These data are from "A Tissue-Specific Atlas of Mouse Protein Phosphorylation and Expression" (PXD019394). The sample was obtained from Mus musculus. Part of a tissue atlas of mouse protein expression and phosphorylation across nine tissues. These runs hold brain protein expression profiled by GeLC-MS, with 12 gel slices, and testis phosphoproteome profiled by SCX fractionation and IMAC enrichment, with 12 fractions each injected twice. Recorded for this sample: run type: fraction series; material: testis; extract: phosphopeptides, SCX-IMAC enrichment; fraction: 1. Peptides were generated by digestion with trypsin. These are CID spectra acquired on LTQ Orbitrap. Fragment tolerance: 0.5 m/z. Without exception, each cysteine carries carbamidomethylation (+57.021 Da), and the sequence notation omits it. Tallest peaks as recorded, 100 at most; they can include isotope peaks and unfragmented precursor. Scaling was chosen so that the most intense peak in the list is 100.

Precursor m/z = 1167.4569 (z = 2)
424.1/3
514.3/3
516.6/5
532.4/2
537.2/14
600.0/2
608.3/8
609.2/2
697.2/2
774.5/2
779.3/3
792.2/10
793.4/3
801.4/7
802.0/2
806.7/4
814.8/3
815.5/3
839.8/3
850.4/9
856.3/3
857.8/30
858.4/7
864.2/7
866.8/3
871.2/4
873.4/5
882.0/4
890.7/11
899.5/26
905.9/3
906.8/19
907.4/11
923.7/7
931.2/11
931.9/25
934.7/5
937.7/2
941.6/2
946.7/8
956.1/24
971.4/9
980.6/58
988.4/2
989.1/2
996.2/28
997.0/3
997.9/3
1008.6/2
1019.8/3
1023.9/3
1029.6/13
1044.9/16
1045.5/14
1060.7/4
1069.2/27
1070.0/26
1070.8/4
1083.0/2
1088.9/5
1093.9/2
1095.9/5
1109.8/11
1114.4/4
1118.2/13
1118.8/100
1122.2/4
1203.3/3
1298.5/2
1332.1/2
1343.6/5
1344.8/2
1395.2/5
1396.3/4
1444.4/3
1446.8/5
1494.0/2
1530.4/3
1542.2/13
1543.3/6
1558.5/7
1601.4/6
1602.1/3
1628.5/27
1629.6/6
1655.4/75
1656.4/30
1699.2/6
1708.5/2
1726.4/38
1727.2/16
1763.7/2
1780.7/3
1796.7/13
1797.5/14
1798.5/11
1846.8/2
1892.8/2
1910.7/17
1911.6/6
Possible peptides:
1) GEM[Oxidation]QQRGS[Phospho]S[Phospho]EEFLAALFEE | highly likely
Modifications: oxidation on M3, phosphorylation on S8 and phosphorylation on S9 | Monoisotopic mass: 2332.8960 Da | Precursor mass error: +1.4 ppm | Share of listed intensity explained: 50% | Cleavages seen: 6 of 18 | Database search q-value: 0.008 | Protein's organism: Mus musculus | Stretches of unproven order: G1-E11, F17-E19
Fragment annotation: y3+ 424.1, y4+ 537.2, y5+ 608.3, y5+ isotope 609.2, b13-H3PO4++ 779.3, y7+ 792.2, y7+ isotope 793.4, b14-H3PO4++ 814.8, b15-H3PO4++ 850.4, b15++ 899.5, b16-H3PO4++ 906.8, b17-H3PO4++ 980.6, b18-H3PO4++ 1044.9, precursor-H3PO4++ 1118.8, b11+ 1395.2, b11+ isotope 1396.3, b12-H3PO4+ 1444.4, b12+ 1542.2, b12+ isotope 1543.3, b14-H3PO4+ 1628.5, b14-H3PO4+ isotope 1629.6, b13+ 1655.4, b13+ isotope 1656.4, b14-H2O+ 1708.5, b14+ 1726.4, b16+ 1910.7, b16+ isotope 1911.6